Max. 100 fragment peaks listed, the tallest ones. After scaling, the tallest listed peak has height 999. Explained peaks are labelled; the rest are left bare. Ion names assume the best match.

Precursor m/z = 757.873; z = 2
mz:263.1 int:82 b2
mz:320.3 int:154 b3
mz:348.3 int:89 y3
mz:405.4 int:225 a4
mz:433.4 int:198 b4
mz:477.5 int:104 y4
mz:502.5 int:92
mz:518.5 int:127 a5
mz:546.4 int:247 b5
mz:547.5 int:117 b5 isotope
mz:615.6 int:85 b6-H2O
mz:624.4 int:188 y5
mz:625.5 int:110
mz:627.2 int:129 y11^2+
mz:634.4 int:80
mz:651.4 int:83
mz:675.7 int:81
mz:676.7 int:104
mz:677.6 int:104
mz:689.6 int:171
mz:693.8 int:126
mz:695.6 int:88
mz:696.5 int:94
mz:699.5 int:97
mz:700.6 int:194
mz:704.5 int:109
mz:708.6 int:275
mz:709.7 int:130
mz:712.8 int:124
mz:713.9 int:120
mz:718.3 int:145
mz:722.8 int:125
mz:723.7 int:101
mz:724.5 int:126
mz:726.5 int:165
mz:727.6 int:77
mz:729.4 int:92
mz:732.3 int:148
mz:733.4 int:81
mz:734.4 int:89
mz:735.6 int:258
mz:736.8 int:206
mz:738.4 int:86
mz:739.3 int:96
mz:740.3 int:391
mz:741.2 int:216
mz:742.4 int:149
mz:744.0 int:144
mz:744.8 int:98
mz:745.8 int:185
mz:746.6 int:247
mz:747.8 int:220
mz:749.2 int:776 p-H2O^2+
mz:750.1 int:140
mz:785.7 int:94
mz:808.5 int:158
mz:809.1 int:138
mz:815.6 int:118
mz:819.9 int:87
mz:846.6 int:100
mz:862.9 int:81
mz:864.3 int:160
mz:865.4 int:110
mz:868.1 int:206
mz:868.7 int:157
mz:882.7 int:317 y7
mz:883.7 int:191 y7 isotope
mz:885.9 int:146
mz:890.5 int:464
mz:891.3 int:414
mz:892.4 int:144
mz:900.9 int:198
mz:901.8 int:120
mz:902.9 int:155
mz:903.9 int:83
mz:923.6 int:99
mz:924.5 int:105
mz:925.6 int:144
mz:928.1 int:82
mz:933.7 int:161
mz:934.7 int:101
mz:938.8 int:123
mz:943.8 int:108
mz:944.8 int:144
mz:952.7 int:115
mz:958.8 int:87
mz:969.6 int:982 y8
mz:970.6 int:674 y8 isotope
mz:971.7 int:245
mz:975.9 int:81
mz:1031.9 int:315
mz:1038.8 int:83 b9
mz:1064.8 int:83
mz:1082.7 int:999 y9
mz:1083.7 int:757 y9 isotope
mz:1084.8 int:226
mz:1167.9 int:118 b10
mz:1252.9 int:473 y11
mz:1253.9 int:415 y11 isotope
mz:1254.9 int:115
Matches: {"VYGILSEEFENSK": "99%"}
Mods: none | Elemental formula: C68H103N15O24 | Monoisotopic mass: 1513.7300 Da | Intensity explained: 40% | Bond coverage: 8 of 12 | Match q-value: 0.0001 | From protein: 2-oxoglutarate dehydrogenase, mitochondrial (SELMODRAFT_93779, D8RHR0) | Location: 503-515 | Species: Selaginella moellendorffii

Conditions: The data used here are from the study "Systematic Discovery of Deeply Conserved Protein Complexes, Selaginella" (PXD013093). This one is from Selaginella moellendorffii. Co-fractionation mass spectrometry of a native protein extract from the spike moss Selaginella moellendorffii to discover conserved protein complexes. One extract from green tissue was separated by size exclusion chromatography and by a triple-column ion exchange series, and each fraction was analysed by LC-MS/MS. The enzyme used for digestion was trypsin. Note that the instrument was Orbitrap Fusion Lumos. MS2 resolution: low (0.5 m/z tolerance).